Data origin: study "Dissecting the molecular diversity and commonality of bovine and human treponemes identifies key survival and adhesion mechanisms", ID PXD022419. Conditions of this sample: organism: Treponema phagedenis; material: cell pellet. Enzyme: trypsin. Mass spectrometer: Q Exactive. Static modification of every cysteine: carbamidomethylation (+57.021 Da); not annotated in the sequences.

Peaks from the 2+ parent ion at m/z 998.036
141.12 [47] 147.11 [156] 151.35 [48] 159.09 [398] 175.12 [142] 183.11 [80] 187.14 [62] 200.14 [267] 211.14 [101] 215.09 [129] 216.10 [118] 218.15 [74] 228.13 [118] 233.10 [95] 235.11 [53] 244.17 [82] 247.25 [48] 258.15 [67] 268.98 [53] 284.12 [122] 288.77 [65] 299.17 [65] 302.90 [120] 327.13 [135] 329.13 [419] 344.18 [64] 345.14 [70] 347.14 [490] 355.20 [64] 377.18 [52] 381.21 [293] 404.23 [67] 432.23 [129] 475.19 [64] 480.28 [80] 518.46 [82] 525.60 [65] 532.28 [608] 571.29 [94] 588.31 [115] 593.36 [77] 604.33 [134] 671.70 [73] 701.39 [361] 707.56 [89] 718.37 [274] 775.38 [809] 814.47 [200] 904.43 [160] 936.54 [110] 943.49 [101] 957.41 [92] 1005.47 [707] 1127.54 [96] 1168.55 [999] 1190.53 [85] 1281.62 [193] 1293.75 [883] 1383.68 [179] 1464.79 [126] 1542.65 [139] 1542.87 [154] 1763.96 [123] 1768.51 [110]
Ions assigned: 147.11 [y1+ +K] | 218.15 [y2+ +A] | 381.21 [y3+ +Y] | 480.28 [y4+ +V] | 593.36 [y5+ +L] | 936.54 [y8+ +TEL] | 1293.75 [y11+ +PIF] | 233.10 [b2+ +MT] | 347.14 [b3+ +N] | 200.14 [y2-H2O+] | 215.09 [b2-H2O+] | 329.13 [b3-H2O+] | 299.17 [NIA internal] | 344.18 [TEL internal] | 588.31 [PIFTE internal] | 701.39 [PIFTEL internal]
Top hit: MTNIAGNPIFTELLVYAK, probability 99%
Mods: none | Elemental formula: C92H147N21O26S | Bonds covered: 9 of 17 | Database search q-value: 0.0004 | Source protein: RNA polymerase sigma factor RpoD (rpoD, A0A0B7GRD2) | Location: 1-18